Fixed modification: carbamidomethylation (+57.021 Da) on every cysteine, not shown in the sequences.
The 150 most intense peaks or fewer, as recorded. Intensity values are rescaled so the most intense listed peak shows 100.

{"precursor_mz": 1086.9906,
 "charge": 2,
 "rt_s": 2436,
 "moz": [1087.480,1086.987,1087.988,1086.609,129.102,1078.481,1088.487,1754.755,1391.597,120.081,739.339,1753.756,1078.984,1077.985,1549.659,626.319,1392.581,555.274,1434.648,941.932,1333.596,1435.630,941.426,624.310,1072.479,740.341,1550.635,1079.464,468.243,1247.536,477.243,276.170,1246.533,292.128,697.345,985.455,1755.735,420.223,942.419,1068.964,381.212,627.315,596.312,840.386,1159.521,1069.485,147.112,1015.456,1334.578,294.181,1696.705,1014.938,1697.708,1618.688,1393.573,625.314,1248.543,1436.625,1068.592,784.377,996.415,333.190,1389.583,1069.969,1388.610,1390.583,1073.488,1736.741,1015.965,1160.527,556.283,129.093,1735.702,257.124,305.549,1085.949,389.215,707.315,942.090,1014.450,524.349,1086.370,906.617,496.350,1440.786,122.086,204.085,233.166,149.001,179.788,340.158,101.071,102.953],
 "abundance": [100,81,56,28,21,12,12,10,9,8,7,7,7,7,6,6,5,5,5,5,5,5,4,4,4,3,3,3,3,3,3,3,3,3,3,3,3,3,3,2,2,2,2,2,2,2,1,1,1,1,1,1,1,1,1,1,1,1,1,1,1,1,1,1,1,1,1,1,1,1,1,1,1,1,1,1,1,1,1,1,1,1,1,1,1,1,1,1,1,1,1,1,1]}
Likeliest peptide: SGFKGFDTSSSSSNSAASSSFK (confidence 99%)
Precursor error: +2.7 ppm; Share of listed intensity explained: 82%; Bond coverage: 18 of 21; Taxon: Homo sapiens; Observed mass: 2171.967 Da; Order taken from the database: S1-F3, S13-N14
Peak labels: 120.081: imm F; 129.102: y1-H2O+; 147.112: y1+; 276.170: y2-H2O+; 292.128: b3+; 294.181: y2+; 333.190: int GFK; 381.212: y3+; 420.223: b4+; 468.243: y4+; 477.243: b5+; 555.274: y5+; 556.283: y5+ M+1; 624.310: b6+; 625.314: b6+ M+1; 626.319: y6+; 697.345: y7+; 739.339: b7+; 740.341: b7+ M+1; 784.377: y8+; 840.386: b8+; 941.426: y19++; 941.932: y19++ M+1; 985.455: y10+; 1014.450: b10+; 1072.479: y11+; 1073.488: y11+ M+1; 1077.985: p-H2O++; 1078.481: p-NH3++; 1078.984: p-NH3++ M+1; 1086.987: p++; 1087.480: p++ M+1; 1087.988: p++ M+2; 1088.487: p++ M+3; 1159.521: y12+; 1160.527: y12+ M+1; 1246.533: y13+; 1247.536: y13+ M+1; 1248.543: y13+ M+2; 1333.596: y14+; 1389.583: b14+; 1390.583: b14+ M+1; 1434.648: y15+; 1549.659: y16+; 1618.688: b17+; 1696.705: y17+; 1697.708: y17+ M+1; 1736.741: y18-NH3+; 1753.756: y18+; 1754.755: y18+ M+1

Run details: The sample originates from Homo sapiens. Experimental condition: extract: whole proteome; method: triplex SILAC (light/medium/heavy), basic reversed-phase fractionation, Q Exactive; silac mix: light DMSO, medium lenalidomide 1 uM, heavy lenalidomide 10 uM; fraction: 03. The proteins were cleaved with trypsin. Frag. method: HCD.